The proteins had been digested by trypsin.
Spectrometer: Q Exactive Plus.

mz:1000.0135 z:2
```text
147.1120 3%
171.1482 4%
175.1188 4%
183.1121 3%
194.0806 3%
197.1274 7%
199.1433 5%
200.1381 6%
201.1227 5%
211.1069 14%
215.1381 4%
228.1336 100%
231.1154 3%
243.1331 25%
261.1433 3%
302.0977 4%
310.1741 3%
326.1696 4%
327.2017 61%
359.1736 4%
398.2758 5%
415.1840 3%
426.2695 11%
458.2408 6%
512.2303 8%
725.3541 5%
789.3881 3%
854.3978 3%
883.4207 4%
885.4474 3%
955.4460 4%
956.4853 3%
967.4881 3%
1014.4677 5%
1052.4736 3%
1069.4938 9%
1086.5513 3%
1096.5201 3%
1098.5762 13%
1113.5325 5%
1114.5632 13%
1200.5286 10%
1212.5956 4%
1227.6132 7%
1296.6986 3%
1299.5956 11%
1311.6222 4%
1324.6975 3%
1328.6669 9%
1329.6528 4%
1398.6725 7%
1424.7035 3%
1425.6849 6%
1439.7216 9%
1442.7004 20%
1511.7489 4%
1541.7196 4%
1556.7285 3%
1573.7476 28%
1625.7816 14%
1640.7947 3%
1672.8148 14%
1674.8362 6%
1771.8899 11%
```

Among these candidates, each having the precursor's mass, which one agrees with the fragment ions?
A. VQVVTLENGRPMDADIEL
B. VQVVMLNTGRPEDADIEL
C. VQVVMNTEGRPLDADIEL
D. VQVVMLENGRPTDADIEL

C
The matched b and y ions number 10 for A, 12 for B, 16 for C and 13 for D.

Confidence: confident
What each peak is: 261.1433 [y2], 885.4474 [y8], 1098.5762 [y10], 1227.6132 [y11], 1328.6669 [y12], 1442.7004 [y13], 1573.7476 [y14], 1672.8148 [y15], 1771.8899 [y16], 228.1336 [b2], 327.2017 [b3], 426.2695 [b4], 1114.5632 [b10], 1324.6975 [b12], 1439.7216 [b13], 1625.7816 [b15], 243.1331 [y2-H2O], 1424.7035 [y13-H2O], 1425.6849 [y13-NH3], 1556.7285 [y14-NH3], 211.1069 [b2-NH3], 310.1741 [b3-NH3], 200.1381 [a2], 398.2758 [a4], 1296.6986 [a12], 171.1482 [int. VV-CO], 199.1433 [int. VV], 231.1154 [int. VM], 302.0977 [int. DAD], 326.1696 [int. PLD], 415.1840 [int. LDAD], 458.2408 [int. QVVM], 512.2303 [int. PLDAD]